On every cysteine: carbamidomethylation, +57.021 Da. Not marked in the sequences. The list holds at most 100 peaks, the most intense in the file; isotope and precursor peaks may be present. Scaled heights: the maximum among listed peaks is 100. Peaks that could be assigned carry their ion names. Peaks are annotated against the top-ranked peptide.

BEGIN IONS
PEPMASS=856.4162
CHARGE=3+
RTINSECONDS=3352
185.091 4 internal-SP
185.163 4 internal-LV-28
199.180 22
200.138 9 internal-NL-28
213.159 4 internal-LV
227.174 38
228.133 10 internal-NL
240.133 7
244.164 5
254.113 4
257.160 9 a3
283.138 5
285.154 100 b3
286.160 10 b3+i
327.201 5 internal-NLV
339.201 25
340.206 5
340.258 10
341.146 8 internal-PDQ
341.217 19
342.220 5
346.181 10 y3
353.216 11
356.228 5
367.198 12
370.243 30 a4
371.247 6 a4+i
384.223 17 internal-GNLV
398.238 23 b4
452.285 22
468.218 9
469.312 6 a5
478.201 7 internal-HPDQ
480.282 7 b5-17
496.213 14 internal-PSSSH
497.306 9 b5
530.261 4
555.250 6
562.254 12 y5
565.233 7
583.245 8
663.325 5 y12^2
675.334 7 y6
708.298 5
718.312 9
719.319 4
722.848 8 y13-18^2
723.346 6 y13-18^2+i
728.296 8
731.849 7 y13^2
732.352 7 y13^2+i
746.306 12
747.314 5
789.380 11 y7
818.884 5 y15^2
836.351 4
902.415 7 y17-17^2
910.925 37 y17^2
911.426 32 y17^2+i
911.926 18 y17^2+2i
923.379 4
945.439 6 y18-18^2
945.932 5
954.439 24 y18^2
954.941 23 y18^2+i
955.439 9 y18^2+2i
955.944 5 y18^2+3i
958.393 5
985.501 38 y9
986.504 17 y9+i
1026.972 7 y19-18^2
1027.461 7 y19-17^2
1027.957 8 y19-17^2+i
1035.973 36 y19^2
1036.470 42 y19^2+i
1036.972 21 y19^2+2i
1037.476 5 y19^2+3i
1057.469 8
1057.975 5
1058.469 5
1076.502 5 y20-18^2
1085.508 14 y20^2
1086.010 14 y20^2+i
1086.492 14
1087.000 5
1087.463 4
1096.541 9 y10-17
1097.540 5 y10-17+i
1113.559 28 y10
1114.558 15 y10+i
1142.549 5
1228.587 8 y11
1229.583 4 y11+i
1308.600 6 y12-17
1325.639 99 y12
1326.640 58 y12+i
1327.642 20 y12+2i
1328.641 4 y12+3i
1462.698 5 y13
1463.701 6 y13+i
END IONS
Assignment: IGNLVYSPSSSHPDQPVNLSENGR (very strong, 99%)
Molecular formula: C109H171N33O39 | Precursor mass error: -5.6 ppm | Species: Nitrospira moscoviensis | Neutral mass: 2566.227 Da | Order not shown by the fragments: I1-N3, P8-S9, P16-V17, S20-E21, N22-R24

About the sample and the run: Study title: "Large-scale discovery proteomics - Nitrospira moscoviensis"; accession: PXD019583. Origin (species): Nitrospira moscoviensis. Sample conditions: run type: fraction series; strain: M-1; genome: NZ_CP011801.1; material: cells; medium: NOB mineral salts medium with nitrite; setting: membrane bioreactor, steady state; extract: soluble protein fraction, high pH reversed-phase fractionated; fraction: high pH fraction 5. The proteins were cleaved with trypsin. These spectra were measured on Q Exactive.